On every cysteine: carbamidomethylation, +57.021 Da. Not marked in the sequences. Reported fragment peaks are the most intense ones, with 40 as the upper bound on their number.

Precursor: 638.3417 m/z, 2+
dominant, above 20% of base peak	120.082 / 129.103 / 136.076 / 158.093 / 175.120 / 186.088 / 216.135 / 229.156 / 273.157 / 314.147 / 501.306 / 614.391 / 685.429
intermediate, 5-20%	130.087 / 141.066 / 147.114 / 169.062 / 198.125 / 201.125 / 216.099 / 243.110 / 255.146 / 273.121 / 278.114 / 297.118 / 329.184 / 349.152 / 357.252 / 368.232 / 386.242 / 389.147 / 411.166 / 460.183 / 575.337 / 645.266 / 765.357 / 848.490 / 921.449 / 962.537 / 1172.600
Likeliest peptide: NAQNYAIGSKPL, very strong, 99%
Modified residues: none
Molecular formula: C56H90N16O18
Calculated mass: 1274.6619 Da
Explained intensity: 63%
Bonds covered: 8 of 11
Observed mass: 1274.669 Da
Cleavage: one end was not made by the enzyme
Order taken from the database: N1-A2, G8-S9, P11-L12
Annotated peaks: 229.156 y2, 357.252 y3, 501.306 y5, 614.391 y6, 685.429 y7, 848.490 y8, 962.537 y9, 186.088 b2, 314.147 b3, 169.062 b2-NH3, 297.118 b3-NH3, 411.166 b4-NH3, 645.266 b6-NH3, 158.093 a2, 198.125 internal SK-H2O, 216.135 internal SK, 243.110 internal QN, 255.146 internal GSK-H2O, 273.157 internal GSK, 278.114 internal NY, 329.184 internal AIGS, 349.152 internal NYA, 386.242 internal IGSK, 136.076 imm(Y)

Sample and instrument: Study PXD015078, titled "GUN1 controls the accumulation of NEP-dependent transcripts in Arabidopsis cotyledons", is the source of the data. Sample from Arabidopsis thaliana. Digested with trypsin. Spectrometer: Q Exactive.